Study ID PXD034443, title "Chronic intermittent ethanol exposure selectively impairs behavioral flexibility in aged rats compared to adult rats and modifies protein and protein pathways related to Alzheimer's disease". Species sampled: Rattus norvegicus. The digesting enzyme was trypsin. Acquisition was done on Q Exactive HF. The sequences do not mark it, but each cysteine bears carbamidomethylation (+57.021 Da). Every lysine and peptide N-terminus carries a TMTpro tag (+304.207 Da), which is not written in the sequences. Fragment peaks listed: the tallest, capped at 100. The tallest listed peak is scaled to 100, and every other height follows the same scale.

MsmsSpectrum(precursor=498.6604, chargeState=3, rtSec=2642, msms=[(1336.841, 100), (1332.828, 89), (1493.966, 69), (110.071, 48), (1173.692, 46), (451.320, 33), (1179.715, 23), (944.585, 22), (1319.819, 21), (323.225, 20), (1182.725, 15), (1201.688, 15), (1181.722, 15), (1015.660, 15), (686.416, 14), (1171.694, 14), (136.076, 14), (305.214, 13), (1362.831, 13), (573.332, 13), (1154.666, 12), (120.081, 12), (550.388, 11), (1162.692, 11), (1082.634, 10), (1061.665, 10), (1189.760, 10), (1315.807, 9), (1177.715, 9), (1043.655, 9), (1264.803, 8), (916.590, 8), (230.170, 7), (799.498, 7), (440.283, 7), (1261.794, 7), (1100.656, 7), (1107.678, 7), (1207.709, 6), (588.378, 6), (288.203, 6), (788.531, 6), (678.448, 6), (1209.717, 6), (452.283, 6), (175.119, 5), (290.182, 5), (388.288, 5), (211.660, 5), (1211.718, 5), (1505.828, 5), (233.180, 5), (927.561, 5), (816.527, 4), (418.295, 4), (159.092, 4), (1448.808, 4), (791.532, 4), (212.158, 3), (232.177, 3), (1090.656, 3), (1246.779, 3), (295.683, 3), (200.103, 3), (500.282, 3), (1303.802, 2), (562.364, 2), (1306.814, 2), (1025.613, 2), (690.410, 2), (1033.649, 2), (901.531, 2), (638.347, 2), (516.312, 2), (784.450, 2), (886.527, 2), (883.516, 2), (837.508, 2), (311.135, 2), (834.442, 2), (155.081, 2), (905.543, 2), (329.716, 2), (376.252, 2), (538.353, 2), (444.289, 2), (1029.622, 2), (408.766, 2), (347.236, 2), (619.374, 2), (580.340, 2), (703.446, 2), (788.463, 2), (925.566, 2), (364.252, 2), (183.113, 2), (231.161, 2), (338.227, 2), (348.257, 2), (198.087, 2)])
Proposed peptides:
1. REILQVK (99%)
Modifications: only the fixed ones
Chemical formula: C55[13C]14H122N14[15N]4O17
Precursor mass error: +0.5 ppm
Fragment matches: 231.161 [b1^2] | 295.683 [b2^2] | 305.214 [tag ion] | 408.766 [b4^2] | 451.320 [y1] | 550.388 [y2] | 562.364 [a2] | 573.332 [b2-17] | 678.448 [y3] | 686.416 [b3-17] | 703.446 [b3] | 788.531 [a4] | 791.532 [y4] | 799.498 [b4-17] | 816.527 [b4] | 916.590 [a5] | 927.561 [b5-17] | 944.585 [b5] | 1015.660 [a6] | 1033.649 [y6] | 1043.655 [b6] | 1493.966 [p]